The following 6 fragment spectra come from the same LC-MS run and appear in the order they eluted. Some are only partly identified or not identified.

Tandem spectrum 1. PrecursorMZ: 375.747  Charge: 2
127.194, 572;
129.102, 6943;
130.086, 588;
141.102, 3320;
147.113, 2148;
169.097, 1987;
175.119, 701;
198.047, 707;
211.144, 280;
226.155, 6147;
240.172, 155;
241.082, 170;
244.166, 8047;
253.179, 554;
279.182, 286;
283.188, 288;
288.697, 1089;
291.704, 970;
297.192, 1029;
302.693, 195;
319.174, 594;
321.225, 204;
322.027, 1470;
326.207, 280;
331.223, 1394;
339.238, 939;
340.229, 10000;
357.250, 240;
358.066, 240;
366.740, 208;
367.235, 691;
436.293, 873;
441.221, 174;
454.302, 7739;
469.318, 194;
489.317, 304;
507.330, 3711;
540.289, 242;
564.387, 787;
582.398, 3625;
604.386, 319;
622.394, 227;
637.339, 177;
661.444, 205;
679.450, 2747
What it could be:
- APKPLPK 50%
- APKPIPK 50%
I/L variants: identical fragment masses.
Ions assigned, taking the likeliest candidate:
- 129.102: y1-H2O
- 130.086: y1-NH3
- 141.102: a2
- 147.113: y1
- 169.097: b2
- 211.144: int. PL
- 226.155: y2-H2O
- 244.166: y2
- 279.182: b3-H2O
- 283.188: y5-NH3++
- 291.704: y5++
- 297.192: b3
- 302.693: b6++
- 339.238: y3-H2O
- 340.229: y6++
- 357.250: y3
- 366.740: precursor-H2O++
- 367.235: precursor-NH3++
- 436.293: y4-H2O
- 454.302: y4
- 489.317: b5-H2O
- 507.330: b5
- 582.398: y5
- 604.386: b6
- 679.450: y6

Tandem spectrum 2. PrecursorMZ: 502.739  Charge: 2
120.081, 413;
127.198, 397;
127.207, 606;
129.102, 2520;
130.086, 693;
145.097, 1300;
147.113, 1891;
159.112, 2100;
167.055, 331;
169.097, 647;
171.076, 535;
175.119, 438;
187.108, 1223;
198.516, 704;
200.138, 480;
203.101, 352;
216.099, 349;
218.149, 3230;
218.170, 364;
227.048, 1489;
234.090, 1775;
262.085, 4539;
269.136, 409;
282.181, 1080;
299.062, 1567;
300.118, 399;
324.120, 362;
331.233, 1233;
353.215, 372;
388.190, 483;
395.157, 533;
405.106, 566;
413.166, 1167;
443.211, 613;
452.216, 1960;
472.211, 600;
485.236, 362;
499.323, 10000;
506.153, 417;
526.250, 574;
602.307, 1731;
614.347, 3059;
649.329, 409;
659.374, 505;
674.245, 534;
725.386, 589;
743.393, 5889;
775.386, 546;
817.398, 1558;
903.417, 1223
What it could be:
- TC[Carbamidomethyl]EDPAIAK 99%
Ions assigned:
- 129.102: y1-H2O
- 130.086: y1-NH3
- 147.113: y1
- 169.097: int. PA
- 200.138: y2-H2O
- 218.149: y2
- 234.090: a2
- 262.085: b2
- 282.181: int. PAI
- 331.233: y3
- 353.215: int. PAIA
- 405.106: int. C[Carbamidomethyl]ED
- 413.166: int. EDPA
- 443.211: y8-H2O++
- 452.216: y8++
- 499.323: y5
- 506.153: b4
- 614.347: y6
- 674.245: b6
- 725.386: y7-H2O
- 743.393: y7
- 903.417: y8

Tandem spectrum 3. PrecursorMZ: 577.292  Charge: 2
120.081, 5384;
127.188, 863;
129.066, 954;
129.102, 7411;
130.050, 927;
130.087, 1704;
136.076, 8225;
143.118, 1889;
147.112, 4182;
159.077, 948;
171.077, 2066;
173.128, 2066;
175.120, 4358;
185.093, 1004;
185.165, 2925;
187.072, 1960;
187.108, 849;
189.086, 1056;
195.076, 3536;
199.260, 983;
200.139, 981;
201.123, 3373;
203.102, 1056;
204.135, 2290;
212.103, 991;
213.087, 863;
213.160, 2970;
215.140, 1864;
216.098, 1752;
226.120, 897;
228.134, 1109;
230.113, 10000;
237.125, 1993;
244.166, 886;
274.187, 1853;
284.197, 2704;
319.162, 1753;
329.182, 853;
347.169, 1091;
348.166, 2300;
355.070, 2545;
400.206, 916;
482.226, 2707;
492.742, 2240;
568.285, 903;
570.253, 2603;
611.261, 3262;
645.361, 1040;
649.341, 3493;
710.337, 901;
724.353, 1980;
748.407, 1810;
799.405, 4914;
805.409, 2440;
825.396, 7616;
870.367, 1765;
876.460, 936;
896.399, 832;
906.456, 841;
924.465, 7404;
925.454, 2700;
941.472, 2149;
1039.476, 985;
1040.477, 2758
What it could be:
- TQVTIEYDGK 99%
Ions assigned:
- 129.102: y1-H2O
- 130.087: y1-NH3
- 136.076: Y immonium
- 147.112: y1
- 187.108: y2-NH3
- 204.135: y2
- 212.103: b2-H2O
- 213.087: b2-NH3
- 230.113: b2
- 319.162: y3
- 329.182: b3
- 482.226: y4
- 568.285: precursor-H2O++
- 611.261: y5
- 724.353: y6
- 825.396: y7
- 906.456: y8-H2O
- 924.465: y8

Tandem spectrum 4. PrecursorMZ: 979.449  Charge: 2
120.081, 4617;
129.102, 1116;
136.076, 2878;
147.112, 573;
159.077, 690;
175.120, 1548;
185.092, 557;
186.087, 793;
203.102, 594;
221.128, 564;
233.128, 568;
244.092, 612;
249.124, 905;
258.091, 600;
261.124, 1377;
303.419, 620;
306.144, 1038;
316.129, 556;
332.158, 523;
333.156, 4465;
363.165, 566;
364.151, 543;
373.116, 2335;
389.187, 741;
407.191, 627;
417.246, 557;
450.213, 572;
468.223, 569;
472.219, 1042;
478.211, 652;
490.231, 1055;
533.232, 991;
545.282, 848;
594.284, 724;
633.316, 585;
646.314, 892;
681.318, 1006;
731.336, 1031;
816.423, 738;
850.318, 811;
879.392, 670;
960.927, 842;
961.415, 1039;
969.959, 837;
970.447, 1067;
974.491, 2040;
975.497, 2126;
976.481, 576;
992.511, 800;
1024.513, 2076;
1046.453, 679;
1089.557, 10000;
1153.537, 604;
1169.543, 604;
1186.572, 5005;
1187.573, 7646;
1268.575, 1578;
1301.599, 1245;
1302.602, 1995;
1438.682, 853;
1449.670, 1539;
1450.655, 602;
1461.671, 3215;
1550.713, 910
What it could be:
- ADGFEGIDEPFVNYQEK 90%
Ions assigned:
- 120.081: F immonium
- 129.102: y1-H2O
- 136.076: Y immonium
- 147.112: y1
- 159.077: a2
- 244.092: b3
- 681.318: y5
- 1024.513: y8
- 1268.575: y10
- 1438.682: y12

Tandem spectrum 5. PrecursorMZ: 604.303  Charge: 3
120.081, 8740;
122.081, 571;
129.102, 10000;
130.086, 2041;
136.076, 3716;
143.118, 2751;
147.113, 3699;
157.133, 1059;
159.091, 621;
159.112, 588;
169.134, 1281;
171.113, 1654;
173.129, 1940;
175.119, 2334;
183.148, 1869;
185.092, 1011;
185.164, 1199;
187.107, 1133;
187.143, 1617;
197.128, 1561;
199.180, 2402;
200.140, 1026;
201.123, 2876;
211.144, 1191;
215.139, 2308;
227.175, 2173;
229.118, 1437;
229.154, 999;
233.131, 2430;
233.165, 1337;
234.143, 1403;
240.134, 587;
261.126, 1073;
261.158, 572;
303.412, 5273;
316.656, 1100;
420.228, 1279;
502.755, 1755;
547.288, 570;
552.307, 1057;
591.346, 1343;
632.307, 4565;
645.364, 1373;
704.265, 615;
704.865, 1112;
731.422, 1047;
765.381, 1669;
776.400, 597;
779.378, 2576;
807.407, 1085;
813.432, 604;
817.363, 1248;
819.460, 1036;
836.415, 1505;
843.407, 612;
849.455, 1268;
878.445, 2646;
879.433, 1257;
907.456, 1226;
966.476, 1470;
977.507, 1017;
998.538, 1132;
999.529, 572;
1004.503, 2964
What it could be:
- M[Oxidation]LDGFKVPAAGEDFAVK 90%
Ions assigned:
- 120.081: F immonium
- 129.102: y1-H2O
- 130.086: y1-NH3
- 147.113: y1
- 159.112: y3++
- 197.128: b2-CH4SO
- 229.154: y2-NH3
- 233.131: a2
- 240.134: int. PAA
- 261.126: b2
- 502.755: y10++
- 765.381: y7
- 807.407: b7
- 836.415: y8
- 907.456: y9
- 1004.503: y10

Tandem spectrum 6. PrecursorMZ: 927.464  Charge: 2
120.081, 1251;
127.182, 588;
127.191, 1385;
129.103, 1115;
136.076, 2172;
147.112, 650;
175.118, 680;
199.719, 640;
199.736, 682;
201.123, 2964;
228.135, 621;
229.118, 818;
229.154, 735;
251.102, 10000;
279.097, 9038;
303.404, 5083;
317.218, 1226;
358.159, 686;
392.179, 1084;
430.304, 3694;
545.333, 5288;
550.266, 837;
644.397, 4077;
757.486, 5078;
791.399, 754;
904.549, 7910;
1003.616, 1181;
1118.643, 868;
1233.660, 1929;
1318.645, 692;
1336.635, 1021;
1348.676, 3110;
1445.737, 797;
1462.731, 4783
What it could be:
- DYLNDDDVFLVDLGLK 99%
Ions assigned:
- 120.081: F immonium
- 129.103: y1-H2O
- 136.076: Y immonium
- 147.112: y1
- 201.123: int. DL-CO
- 228.135: int. LN
- 229.118: int. DL
- 251.102: a2
- 279.097: b2
- 317.218: y3
- 392.179: b3
- 430.304: y4
- 545.333: y5
- 644.397: y6
- 757.486: y7
- 904.549: y8
- 1003.616: y9
- 1118.643: y10
- 1233.660: y11
- 1348.676: y12
- 1445.737: y13-NH3
- 1462.731: y13

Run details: Proteins were cut into peptides with trypsin. MS2 fragmentation method: HCD.